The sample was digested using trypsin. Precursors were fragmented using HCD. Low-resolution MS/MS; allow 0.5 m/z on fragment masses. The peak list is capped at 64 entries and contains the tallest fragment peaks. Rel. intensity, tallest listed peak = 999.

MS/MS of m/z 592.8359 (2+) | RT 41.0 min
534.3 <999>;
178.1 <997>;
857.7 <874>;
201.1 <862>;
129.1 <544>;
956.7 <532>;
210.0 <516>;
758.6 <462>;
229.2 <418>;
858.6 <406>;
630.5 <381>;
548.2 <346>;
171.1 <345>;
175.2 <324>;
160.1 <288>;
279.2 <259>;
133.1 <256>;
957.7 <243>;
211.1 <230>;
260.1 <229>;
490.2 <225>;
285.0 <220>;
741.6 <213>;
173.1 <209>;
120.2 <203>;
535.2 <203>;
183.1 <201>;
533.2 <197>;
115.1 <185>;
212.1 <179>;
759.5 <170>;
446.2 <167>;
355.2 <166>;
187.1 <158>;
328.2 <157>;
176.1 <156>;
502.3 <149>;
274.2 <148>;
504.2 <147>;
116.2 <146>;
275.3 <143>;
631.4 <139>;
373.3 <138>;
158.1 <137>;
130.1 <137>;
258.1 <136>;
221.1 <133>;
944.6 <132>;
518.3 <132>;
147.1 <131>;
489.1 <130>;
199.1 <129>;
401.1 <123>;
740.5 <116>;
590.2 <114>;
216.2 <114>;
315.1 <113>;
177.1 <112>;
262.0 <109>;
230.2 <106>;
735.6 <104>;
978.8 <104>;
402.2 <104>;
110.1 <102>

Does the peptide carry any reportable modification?
No modifications to list.

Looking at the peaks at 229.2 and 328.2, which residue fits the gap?
It works out to 99.0, which fits valine (V) (residue mass 99.1).

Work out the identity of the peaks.
y1 at 175.2; y2 at 274.2; y3 at 373.3; y4 at 502.3; y5 at 630.5; y6 at 758.6; y7 at 857.7; y8 at 956.7; b2 at 229.2; b3 at 328.2; y6-NH3 at 741.6; a2 at 201.1; y5 isotope at 631.4; y6 isotope at 759.5; y7 isotope at 858.6; y8 isotope at 957.7

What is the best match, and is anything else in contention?
EVVVQQEVVR
Confidence: very strong, 99%
Not ruled out: none in contention

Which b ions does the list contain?
b2 and b3.